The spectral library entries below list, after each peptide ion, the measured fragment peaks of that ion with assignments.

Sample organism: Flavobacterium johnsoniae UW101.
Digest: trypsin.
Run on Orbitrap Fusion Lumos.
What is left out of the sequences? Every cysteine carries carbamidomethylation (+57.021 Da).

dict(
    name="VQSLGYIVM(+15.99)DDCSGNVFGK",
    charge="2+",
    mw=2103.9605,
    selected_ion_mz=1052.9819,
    peaks={
    173.127: (16, "internal SL-CO"),
    193.096: 14,
    201.122: (20, "internal SL"),
    204.133: (54, "y_2+"),
    211.107: (31, "b_2-NH3+"),
    216.097: (15, "internal QS"),
    228.133: (100, "b_2+"),
    258.144: (26, "internal SLG"),
    297.155: (82, "b_3-H2O+"),
    298.139: (13, "b_3-NH3+"),
    311.170: 15,
    315.165: (66, "b_3+"),
    334.175: (40, "y_3-NH3+"),
    351.201: (86, "y_3+"),
    358.173: (16, "internal SGNV"),
    369.175: 32,
    393.212: 34,
    403.196: 29,
    421.207: (20, "internal SLGY"),
    450.269: (26, "y_4+"),
    516.280: 16,
    532.239: 17,
    564.311: (13, "y_5+"),
    621.333: (39, "y_6+"),
    633.227: 14,
    708.365: (25, "y_7+"),
    748.254: 16,
    831.290: 22,
    868.395: (50, "y_8+"),
    895.292: 26,
    983.421: (30, "y_9+"),
    994.358: 16,
    1098.447: (38, "y_10+"),
    1181.484: (55, "y_11-CH4SO+"),
    1245.483: (35, "y_11+"),
    1280.550: (75, "y_12-CH4SO+"),
    1344.550: (38, "y_12+"),
    1393.637: (36, "y_13-CH4SO+"),
    1457.634: (15, "y_13+"),
    1613.716: (21, "y_15-CH4SO+")
}
)
Posterior probability: 99%